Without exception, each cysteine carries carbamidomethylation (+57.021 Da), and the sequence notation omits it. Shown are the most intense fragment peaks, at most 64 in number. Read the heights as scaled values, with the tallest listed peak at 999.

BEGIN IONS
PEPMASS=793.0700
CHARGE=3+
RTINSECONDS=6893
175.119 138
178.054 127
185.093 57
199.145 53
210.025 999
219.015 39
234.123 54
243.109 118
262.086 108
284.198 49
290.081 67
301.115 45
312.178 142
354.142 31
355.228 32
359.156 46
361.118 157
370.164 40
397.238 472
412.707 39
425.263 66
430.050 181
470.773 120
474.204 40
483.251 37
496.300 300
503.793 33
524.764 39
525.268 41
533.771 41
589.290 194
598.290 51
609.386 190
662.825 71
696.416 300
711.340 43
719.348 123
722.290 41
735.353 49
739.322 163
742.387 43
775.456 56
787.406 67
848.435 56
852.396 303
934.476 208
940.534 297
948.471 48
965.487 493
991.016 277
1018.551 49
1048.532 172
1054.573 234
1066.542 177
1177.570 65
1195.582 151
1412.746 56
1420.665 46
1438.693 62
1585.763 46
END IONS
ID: CEALHQLLTEQNFPSIAIHR
Confidence: 0.99
Elemental formula: C104H165N31O31S
Mass error: -5.3 ppm
Matched intensity: 67%
Cleavages seen: 17 of 19
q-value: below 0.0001
Protein match: Spliceosome RNA helicase DDX39B homolog (hel-1, Q18212)
Position in protein: 296-315
Organism: Caenorhabditis elegans
Order taken from the database: C1-E2, H5-Q6
Ion assignments: 175.119 = y1; 312.178 = y2; 425.263 = y3; 496.300 = y4; 609.386 = y5; 696.416 = y6; 397.238 = y7^2+; 940.534 = y8; 470.773 = y8^2+; 1054.573 = y9; 1412.746 = y12; 290.081 = b2; 361.118 = b3; 474.204 = b4; 739.322 = b6; 370.164 = b6^2+; 852.396 = b7; 965.487 = b8; 483.251 = b8^2+; 1066.542 = b9; 533.771 = b9^2+; 1195.582 = b10; 598.290 = b10^2+; 719.348 = b12^2+; 775.456 = y7-18; 722.290 = b6-17; 948.471 = b8-17; 1048.532 = b9-18; 524.764 = b9-18^2+; 1177.570 = b10-18; 589.290 = b10-18^2+; 1420.665 = b12-17; 262.086 = a2; 787.406 = precursor-17^3+; 185.093 = PS internal; 243.109 = QN internal; 359.156 = TEQ internal; 525.268 = b9-18^2+ 13C

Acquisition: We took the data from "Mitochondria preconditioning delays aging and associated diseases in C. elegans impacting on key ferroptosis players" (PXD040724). The sample analysed here came from Caenorhabditis elegans. Sample details: material: whole worms; extract: tryptic digest of worm lysate. The enzyme used for digestion was trypsin. Spectrometer: Q Exactive.